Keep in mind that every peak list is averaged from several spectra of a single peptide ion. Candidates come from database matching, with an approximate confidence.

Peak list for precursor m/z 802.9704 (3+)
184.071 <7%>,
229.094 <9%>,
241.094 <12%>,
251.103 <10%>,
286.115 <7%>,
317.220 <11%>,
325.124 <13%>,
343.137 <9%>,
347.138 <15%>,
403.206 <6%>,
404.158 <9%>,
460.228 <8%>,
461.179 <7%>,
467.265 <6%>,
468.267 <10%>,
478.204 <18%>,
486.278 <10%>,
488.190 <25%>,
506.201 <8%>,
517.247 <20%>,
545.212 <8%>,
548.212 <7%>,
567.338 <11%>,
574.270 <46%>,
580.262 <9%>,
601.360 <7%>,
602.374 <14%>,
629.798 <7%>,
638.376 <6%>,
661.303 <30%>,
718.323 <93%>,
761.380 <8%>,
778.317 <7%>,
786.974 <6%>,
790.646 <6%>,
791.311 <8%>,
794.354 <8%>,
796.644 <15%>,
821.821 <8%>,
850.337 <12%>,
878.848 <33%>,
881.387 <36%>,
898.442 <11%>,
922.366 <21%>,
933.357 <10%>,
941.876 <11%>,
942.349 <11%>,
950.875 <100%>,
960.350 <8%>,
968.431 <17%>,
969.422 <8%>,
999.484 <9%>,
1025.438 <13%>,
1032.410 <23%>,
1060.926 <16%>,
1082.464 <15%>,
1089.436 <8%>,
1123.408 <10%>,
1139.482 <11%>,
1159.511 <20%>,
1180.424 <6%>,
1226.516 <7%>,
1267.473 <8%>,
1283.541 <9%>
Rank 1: GGGGGYGSGGSSY[Phospho]GSGGGSYGSGGGGGGGR
ID confidence: about even
Could also be: GGGGGYGSGGS[Phospho]SYGSGGGSYGSGGGGGGGR - less likely; GGGGGYGSGGSS[Phospho]YGSGGGSYGSGGGGGGGR - less likely; GGGGGYGS[Phospho]GGSSYGSGGGSYGSGGGGGGGR - less likely
Too few site-determining ions to place the modification firmly.
Labelled peaks, assuming the first: 229.09 b4; 286.12 b5; 403.21 y5; 460.23 y6; 478.20 a7; 488.19 b7-H2O; 506.20 b7; 517.25 y7; 574.27 y8; 661.30 y9; 718.32 y10; 881.39 y11; 942.35 y23-H2O 2+; 1025.44 y13; 1082.46 y14; 1139.48 y15; 1226.52 y16; 1283.54 y17

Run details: The sample comes from Escherichia coli. Dissociation method: HCD.